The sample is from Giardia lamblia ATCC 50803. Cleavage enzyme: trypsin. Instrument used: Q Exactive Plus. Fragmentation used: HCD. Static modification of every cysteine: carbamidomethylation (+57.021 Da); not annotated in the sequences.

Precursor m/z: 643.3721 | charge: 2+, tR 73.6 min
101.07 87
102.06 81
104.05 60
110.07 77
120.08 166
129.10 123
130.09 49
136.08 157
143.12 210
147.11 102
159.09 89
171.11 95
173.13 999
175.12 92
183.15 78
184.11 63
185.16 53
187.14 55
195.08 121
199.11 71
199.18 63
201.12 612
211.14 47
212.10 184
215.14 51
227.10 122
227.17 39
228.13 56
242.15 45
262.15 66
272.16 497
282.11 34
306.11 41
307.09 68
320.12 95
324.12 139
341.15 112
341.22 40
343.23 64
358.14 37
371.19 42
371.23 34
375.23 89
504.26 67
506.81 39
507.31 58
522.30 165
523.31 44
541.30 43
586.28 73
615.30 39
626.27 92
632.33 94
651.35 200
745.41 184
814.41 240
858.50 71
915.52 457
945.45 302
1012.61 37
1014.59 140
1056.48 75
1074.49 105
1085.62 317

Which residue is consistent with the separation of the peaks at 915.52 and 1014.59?
A residue mass of 99.07, that of valine (V), matches the observed gap of 99.07.

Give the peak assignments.
| m/z | ion |
|---|---|
| 147.11 | y1 |
| 375.23 | y3 |
| 504.26 | y4 |
| 632.33 | y5 |
| 745.41 | y6 |
| 858.50 | y7 |
| 915.52 | y8 |
| 1014.59 | y9 |
| 1085.62 | y10 |
| 201.12 | b2 |
| 272.16 | b3 |
| 371.23 | b4 |
| 129.10 | y1-H2O |
| 130.09 | y1-NH3 |
| 615.30 | y5-NH3 |
| 173.13 | a2 |
| 343.23 | a4 |
| 143.12 | VA-CO internal |
| 171.11 | VA internal |
| 199.18 | II-CO internal |
| 227.17 | II internal |
| 228.13 | AVG internal |
| 242.15 | IQ internal |
| 341.22 | AVGI internal |
| 101.07 | Imm-Q |
| 102.06 | Imm-E |

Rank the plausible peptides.
TVAVGIIQEIDK [99%]

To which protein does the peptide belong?
Elongation factor 1-alpha (GL50803_00112304, A8BVR3, Giardia intestinalis), residues 421 to 432.

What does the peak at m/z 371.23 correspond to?
The signal at m/z 371.23 corresponds to b4, namely the first 4 residues (TVAV), charge 1+.

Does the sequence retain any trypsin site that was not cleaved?
None were missed.

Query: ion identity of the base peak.
What appears at m/z 173.13 is a2, namely the first 2 residues (TV), charge 1+, minus CO.